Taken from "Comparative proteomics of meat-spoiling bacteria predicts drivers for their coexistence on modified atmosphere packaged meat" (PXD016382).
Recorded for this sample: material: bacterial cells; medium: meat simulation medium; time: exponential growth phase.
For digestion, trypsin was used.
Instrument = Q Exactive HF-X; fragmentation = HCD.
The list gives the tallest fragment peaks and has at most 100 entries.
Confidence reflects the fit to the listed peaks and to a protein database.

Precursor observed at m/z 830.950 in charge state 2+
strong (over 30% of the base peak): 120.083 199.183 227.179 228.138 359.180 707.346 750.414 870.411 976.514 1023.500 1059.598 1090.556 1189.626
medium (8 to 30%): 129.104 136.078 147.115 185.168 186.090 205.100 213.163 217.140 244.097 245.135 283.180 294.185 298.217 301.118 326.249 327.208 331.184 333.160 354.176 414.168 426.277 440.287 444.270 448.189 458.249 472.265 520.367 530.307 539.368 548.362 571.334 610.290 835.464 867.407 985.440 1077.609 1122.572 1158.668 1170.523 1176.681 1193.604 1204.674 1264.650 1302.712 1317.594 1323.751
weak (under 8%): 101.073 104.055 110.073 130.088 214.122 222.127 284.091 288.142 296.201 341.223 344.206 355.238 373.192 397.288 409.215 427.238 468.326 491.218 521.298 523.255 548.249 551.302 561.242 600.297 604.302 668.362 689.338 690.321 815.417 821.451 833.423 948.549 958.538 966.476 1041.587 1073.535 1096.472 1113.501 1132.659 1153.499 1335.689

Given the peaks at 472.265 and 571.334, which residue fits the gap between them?
The gap is 99.069, which matches valine (V), residue mass 99.068.

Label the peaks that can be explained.
147.115 (y(1)); 750.414 (y(6)); 976.514 (y(8)); 1090.556 (y(9)); 1189.626 (y(10)); 1302.712 (y(11)); 228.138 (b(3)); 359.180 (b(4)); 472.265 (b(5)); 571.334 (b(6)); 129.104 (y(1)-H2O); 130.088 (y(1)-NH3); 1073.535 (y(9)-NH3); 101.073 (a(2)); 331.184 (a(4)); 444.270 (a(5)); 288.142 (int(GVM)); 327.208 (int(IVN)); 344.206 (int(VMI)); 458.249 (int(MIVN)); 491.218 (int(PTEY)); 604.302 (int(PTEYI)); 104.055 (imm M); 136.078 (imm Y)

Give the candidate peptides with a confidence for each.
AGVMIVNPEPTEYIK [99%]
Apparently also in the isolation window: LLVAAAVGVSNDTFQR [z=2] - 227.179 (b(2)); 326.249 (b(3)); 397.288 (b(4)); 468.326 (b(5)); 551.302 (y(4)); 867.407 (y(7)); 966.476 (y(8)); 1023.500 (y(9)); 1122.572 (y(10)); 1193.604 (y(11)); 1264.650 (y(12)); 1335.689 (y(13))